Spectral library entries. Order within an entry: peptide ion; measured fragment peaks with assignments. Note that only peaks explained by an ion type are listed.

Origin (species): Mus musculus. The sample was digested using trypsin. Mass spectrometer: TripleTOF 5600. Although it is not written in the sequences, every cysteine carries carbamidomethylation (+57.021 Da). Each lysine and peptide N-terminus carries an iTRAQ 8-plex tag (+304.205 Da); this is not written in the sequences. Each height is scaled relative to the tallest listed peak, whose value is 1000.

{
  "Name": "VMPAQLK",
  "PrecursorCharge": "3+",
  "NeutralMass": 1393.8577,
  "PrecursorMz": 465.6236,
  "x": [101.07,104.05,141.10,169.10,297.15,300.14,305.21,376.28,404.28,451.31,507.32,535.32,564.40,632.37,674.45,675.43,692.46,703.41,763.49,803.48,831.47],
  "h": [60,50,171,112,127,26,169,154,1000,375,102,698,195,14,27,119,28,107,27,26,86],
  "ann": ["Imm-Q","Imm-M","internal PA-CO","internal PA","internal PAQ","internal MPA","intact tag","a1","b1","y1","a2","b2","y2","b3","y3-H2O","y3-NH3","y3","b4","y4","a5","b5"]
}
Chance of being right: 0.99

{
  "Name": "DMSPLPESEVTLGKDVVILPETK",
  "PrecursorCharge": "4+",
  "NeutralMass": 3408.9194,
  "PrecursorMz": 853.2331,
  "x": [199.11,227.10,296.12,314.13,328.15,420.23,443.18,451.32,490.33,523.28,551.28,552.36,610.31,620.30,638.31,704.45,718.44,778.46,820.45,848.44,1004.64,1074.54,1104.58,1203.64,1290.63,1389.69],
  "h": [183,252,167,89,71,337,131,160,51,50,210,201,85,308,477,86,91,613,226,1000,66,119,73,53,115,75],
  "ann": ["internal PE-CO","internal PE","internal PES-H2O","internal PES","internal PET","b1","internal PESE","y1","internal GK","a2","b2","y2","a3","b3-H2O","b3","internal TLGK","internal LGKD","y4","a5","b5","y6","b7","b15++","b17++","b9","b10"]
}
Chance of being right: 0.99